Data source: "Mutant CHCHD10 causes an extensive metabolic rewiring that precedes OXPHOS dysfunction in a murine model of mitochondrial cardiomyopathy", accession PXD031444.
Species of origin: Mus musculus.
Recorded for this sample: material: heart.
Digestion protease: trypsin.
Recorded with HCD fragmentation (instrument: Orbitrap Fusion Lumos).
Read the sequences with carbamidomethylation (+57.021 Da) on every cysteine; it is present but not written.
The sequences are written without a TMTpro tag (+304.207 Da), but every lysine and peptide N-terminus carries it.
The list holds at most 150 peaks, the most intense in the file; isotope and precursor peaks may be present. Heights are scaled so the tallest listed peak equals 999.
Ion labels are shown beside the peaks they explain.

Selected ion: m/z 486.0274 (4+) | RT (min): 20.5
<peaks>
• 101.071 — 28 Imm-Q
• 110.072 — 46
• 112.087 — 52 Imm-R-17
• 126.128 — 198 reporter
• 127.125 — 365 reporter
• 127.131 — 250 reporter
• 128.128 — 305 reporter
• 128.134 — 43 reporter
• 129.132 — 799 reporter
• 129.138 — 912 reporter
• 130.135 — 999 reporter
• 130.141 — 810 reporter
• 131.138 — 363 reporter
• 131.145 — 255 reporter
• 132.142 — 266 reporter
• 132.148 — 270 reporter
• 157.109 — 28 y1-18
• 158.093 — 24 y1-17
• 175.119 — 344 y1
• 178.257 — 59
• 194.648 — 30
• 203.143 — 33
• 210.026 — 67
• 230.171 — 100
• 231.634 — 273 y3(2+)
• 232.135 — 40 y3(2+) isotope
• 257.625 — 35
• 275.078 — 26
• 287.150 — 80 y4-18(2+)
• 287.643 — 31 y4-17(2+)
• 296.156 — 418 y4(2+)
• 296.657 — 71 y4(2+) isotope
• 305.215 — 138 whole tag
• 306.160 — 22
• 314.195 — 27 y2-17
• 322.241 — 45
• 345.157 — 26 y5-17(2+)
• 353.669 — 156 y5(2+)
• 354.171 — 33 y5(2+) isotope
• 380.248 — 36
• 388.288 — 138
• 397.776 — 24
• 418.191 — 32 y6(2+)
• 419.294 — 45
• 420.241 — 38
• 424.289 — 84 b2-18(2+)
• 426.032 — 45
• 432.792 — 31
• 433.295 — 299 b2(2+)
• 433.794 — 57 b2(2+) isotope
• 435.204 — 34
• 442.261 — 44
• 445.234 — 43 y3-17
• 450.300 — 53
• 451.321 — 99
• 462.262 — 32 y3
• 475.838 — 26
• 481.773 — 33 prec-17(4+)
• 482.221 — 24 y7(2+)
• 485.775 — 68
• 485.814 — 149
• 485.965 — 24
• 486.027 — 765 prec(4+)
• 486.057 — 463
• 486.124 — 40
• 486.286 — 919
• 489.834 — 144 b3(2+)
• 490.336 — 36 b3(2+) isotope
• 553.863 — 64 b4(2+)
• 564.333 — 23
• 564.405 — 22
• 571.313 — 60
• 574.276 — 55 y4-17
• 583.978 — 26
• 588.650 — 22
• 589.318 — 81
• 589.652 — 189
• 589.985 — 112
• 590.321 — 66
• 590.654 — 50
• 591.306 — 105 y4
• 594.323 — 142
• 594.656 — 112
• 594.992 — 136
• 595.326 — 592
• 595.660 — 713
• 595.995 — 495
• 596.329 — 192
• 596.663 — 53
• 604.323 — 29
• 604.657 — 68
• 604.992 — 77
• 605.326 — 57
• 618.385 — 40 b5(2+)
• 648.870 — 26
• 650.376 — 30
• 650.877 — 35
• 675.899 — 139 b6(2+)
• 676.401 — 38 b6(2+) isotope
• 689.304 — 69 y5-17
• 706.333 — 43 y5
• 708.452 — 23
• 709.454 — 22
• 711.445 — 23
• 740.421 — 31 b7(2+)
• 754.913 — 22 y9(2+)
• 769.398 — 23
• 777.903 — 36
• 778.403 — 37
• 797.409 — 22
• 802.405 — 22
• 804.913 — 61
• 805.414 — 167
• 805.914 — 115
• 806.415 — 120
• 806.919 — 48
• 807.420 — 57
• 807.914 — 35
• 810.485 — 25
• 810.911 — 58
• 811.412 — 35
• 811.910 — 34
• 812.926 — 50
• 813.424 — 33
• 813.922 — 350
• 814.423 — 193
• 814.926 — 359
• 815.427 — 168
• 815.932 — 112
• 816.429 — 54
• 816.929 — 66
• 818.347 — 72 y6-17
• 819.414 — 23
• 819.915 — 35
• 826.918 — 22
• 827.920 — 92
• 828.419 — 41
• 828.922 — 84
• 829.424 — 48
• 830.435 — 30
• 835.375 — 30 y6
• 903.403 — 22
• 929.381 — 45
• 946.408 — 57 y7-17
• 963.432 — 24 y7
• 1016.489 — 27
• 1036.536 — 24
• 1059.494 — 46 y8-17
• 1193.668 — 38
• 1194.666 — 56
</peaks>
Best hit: QKLQEDEMRR
Probability correct: 0.99
Formula: C69[13C]14H143N21[15N]4O25S
Theoretical neutral mass: 1940.0759 Da
Precursor error: +2.4 ppm
Source protein: UBX domain-containing protein 1 (Ubxn1, Q922Y1)
Protein positions: 136-145
Protein's organism: Mus musculus
Precursor neutral mass: 1940.080 Da